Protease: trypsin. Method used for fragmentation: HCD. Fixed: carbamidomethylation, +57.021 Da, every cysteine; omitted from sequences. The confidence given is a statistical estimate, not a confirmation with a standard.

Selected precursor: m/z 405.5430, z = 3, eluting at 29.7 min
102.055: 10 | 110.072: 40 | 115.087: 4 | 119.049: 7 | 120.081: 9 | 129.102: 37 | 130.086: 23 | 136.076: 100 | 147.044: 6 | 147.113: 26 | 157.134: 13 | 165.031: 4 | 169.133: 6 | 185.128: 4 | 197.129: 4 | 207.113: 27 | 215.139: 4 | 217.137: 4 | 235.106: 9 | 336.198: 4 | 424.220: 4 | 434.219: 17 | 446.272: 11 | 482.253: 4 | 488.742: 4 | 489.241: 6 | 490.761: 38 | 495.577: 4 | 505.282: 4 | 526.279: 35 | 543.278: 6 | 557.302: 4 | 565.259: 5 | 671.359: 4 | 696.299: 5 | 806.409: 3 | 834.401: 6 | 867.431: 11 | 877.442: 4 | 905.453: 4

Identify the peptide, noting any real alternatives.
YALGERQSYK, probability 0.99

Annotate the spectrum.
immonium E at 102.055 | y1-H2O at 129.102 | y1-NH3 at 130.086 | immonium Y at 136.076 | y1 at 147.113 | internal AL-CO at 157.134 | internal AL at 185.128 | a2 at 207.113 | b2 at 235.106 | y7 2+ at 434.219 | y8-NH3 2+ at 482.253 | y8 2+ at 490.761 | y9 2+ at 526.279 | y7 at 867.431 | b8 at 905.453

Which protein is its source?
Leukotriene A-4 hydrolase (LTA4H, P09960), residues 74 to 83.

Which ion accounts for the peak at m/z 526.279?
That's y9 2+ at m/z 526.279, in other words the last 9 residues (ALGERQSYK), charge 2+.

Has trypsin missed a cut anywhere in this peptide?
Number missed: 1, directly after R6.